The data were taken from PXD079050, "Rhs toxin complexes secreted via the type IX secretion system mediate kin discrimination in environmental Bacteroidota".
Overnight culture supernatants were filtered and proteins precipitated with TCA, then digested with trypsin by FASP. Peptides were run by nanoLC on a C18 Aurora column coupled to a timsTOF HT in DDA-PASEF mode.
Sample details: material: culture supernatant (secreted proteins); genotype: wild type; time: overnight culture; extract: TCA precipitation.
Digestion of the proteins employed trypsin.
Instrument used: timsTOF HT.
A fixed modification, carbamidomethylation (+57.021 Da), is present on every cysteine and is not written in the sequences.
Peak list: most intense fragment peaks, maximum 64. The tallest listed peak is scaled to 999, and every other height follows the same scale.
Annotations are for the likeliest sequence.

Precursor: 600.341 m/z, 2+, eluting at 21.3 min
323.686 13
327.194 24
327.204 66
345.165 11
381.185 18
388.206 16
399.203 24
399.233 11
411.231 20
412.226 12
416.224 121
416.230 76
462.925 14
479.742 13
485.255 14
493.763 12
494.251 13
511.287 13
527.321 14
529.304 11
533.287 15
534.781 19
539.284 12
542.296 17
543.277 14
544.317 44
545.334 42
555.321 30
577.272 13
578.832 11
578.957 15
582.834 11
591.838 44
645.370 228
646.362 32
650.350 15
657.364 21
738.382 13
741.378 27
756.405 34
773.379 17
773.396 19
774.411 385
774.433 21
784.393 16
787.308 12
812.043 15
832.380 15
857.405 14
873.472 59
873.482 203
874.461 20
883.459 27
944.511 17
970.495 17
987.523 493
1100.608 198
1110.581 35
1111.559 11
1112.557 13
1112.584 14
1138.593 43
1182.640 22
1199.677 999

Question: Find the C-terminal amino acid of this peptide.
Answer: Arginine (R)

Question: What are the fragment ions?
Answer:
b3 327.204
y4-NH3 399.203
y4 416.224
y9-H2O++ 485.255
a5 527.321
y10-NH3++ 542.296
y5 544.317
b5 555.321
y6 645.370
y7-H2O 756.405
y7 774.411
y8 873.482
y9-NH3 970.495
y9 987.523
y10 1100.608
p 1199.677

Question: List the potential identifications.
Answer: VLNVETKPGSR (prob. 0.99)

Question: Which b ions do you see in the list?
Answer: b3 and b5.

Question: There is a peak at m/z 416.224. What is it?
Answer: The peak at m/z 416.224 is assigned to y4, which represents the last 4 residues (PGSR), charge 1+.

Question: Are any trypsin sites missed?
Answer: No missed sites.